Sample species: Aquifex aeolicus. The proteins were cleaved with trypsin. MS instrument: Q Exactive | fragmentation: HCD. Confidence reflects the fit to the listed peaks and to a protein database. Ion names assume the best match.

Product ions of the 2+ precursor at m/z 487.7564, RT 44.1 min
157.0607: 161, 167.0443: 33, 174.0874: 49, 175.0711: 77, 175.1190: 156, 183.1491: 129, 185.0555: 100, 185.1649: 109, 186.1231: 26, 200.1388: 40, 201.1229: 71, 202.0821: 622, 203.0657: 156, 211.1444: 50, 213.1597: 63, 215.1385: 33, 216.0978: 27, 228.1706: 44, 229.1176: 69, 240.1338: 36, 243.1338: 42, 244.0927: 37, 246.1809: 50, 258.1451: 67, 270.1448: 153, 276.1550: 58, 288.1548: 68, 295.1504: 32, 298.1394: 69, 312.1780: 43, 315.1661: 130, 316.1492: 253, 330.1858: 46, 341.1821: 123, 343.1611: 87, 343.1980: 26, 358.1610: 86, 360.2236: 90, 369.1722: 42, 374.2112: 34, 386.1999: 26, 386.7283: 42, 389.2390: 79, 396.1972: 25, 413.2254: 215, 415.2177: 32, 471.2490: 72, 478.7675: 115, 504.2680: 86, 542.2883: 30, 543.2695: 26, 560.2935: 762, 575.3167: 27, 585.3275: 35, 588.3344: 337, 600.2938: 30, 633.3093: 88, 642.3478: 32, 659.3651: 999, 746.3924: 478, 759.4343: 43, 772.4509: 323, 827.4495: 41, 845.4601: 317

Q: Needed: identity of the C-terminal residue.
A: R, arginine.

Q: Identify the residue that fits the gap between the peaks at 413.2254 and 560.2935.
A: Subtraction gives 147.0681, which matches the residue mass of phenylalanine (F) (147.0684).

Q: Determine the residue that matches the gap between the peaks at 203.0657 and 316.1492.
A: For a gap of 113.0835, the match is leucine or isoleucine (L/I), with residue mass 113.0841.

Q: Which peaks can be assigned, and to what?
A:
175.1190  y1 +R
312.1780  y2 +H
413.2254  y3 +T
560.2935  y4 +F
659.3651  y5 +V
330.1858  y5^2+
772.4509  y6 +I
386.7283  y6^2+
203.0657  b2 +SD
316.1492  b3 +I
415.2177  b4 +V
295.1504  y2-17
396.1972  y3-17
542.2883  y4-18
543.2695  y4-17
642.3478  y5-17
185.0555  b2-18
298.1394  b3-18
175.0711  a2
288.1548  a3
185.1649  int. IV-28
201.1229  int. DI-28
213.1597  int. IV
229.1176  int. DI

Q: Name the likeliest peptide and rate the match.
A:
#1 SDIVFTHR (0.99)

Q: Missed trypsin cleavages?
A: Missed cleavages: none.

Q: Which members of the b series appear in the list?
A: b2, b3 and b4.